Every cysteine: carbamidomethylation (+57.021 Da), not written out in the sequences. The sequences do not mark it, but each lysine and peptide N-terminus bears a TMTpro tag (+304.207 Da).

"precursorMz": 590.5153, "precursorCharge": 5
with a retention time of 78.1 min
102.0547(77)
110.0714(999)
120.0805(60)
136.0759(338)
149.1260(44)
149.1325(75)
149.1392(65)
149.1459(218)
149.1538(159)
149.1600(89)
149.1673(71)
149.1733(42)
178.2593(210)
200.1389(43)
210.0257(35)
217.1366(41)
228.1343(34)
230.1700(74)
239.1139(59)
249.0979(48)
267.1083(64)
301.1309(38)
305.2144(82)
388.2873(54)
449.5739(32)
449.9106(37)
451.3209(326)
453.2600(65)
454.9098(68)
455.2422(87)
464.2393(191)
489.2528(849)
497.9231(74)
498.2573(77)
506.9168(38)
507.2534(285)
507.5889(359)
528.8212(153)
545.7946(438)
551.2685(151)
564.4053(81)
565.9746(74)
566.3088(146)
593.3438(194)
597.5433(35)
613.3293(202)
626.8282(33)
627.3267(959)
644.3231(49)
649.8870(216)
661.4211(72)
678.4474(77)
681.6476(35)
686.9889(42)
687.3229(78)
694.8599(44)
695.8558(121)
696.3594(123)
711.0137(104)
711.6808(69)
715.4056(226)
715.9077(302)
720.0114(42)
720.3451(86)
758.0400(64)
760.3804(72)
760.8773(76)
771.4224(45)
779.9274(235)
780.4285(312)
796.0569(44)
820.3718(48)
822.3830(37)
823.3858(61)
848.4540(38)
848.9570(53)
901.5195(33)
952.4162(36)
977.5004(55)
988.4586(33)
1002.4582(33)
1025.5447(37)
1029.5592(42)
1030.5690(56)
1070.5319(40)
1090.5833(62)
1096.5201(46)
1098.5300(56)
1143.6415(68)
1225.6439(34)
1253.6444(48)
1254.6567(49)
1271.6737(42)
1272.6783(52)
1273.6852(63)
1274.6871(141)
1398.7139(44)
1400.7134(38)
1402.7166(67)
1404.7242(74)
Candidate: TREGNDLYHEMIESGVINLK with a sodium ion in place of a proton (+21.982 Da); the site is not settled (very likely)
Protein's organism: Mus musculus
Observed mass: 2947.540 Da
Identified fragments:
* 451.32 = y1
* 564.41 = y2
* 678.45 = y3
* 593.34 = y8^2
* 649.89 = y9^2
* 715.41 = y10^2
* 779.93 = y11^2
* 848.45 = y12^2
* 565.97 = y12^3
* 696.36 = y15^3
* 977.50 = b6
* 489.25 = b6^2
* 1090.58 = b7
* 545.79 = b7^2
* 1253.64 = b8
* 627.33 = b8^2
* 695.86 = b9^2
* 464.24 = b9^3
* 760.38 = b10^2
* 507.25 = b10^3
* 686.99 = b15^3
* 720.01 = b16^3
* 661.42 = y3-NH3
* 1225.64 = a8
* 200.14 = internal-IN-CO
* 228.13 = internal-IN
* 239.11 = internal-HE-CO
* 249.10 = internal-HE-H2O
* 267.11 = internal-HE
* 301.13 = internal-YH
* 102.05 = Imm-E
* 110.07 = Imm-H
* 136.08 = Imm-Y
* 305.21 = cleaved tag
* 507.59 = b10^3+i
* 566.31 = y12^3+i
* 687.32 = b15^3+i
* 715.91 = y10^2+i
* 720.35 = b16^3+i
* 760.88 = b10^2+i
* 780.43 = y11^2+i
* 848.96 = y12^2+i
* 1254.66 = b8+i

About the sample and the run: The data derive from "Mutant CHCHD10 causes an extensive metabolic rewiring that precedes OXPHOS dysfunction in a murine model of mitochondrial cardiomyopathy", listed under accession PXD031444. Sample origin: Mus musculus. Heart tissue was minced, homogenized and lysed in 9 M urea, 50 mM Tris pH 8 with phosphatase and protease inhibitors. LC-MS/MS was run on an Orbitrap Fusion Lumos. Experimental condition: material: heart. Cleaved with trypsin. Acquisition details: instrument Orbitrap Fusion Lumos, fragmentation HCD.